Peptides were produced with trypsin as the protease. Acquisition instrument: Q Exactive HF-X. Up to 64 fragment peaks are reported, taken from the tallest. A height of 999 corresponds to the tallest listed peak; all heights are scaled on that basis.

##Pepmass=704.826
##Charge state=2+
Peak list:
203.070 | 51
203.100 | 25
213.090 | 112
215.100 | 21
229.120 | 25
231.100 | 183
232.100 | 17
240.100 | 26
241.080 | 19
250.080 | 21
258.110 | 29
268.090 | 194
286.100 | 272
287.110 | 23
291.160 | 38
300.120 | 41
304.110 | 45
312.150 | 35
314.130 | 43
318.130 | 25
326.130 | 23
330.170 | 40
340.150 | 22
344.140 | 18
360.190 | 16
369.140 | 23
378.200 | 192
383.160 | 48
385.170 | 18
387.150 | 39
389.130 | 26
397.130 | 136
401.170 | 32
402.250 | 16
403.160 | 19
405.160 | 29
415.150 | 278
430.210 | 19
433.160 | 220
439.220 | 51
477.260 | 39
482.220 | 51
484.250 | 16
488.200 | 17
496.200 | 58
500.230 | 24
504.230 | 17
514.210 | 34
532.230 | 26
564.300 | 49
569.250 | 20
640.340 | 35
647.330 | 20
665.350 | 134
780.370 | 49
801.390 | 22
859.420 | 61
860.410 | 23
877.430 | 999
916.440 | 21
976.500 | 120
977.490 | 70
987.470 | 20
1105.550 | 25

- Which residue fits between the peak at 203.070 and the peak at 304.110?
  The separation is 101.040, consistent with threonine (T) at residue mass 101.048.

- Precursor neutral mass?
  1407.637 Da, found by subtracting 1.00728 from the m/z and multiplying the difference by 2.

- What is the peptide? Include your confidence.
  1) DSTEVPDTSVSGSK (prob. 0.99)

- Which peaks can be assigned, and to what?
  b2 203.070; int. PD 213.090; int. EV 229.120; int. TE 231.100; b3-H2O 286.100; int. STE-H2O 300.120; b3 304.110; int. STE 318.130; int. TEV 330.170; y4-H2O 360.190; y4 378.200; int. PDTS 401.170; b4-H2O 415.150; y9-H2O²⁺ 430.210; b4 433.160; y9²⁺ 439.220; y5 477.260; a5 504.230; b5-H2O 514.210; b5 532.230; y6 564.300; y7-H2O 647.330; y7 665.350; y8 780.370; y9-H2O 859.420; y9-NH3 860.410; y9 877.430; y10 976.500; y11 1105.550

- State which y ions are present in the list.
  y4, y5, y6, y7, y8, y9, y10 and y11.

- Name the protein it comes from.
  MIA SH3 domain ER export factor 3 (Mia3, A0ABK0LMS4), residues 580 to 593 (not unique: other genes encoding it, 1).

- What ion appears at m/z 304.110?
  The m/z 304.110 peak is b3, meaning the first 3 residues (DST), charge 1+.

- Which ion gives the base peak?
  That's y9 at m/z 877.430, in other words the last 9 residues (PDTSVSGSK), charge 1+.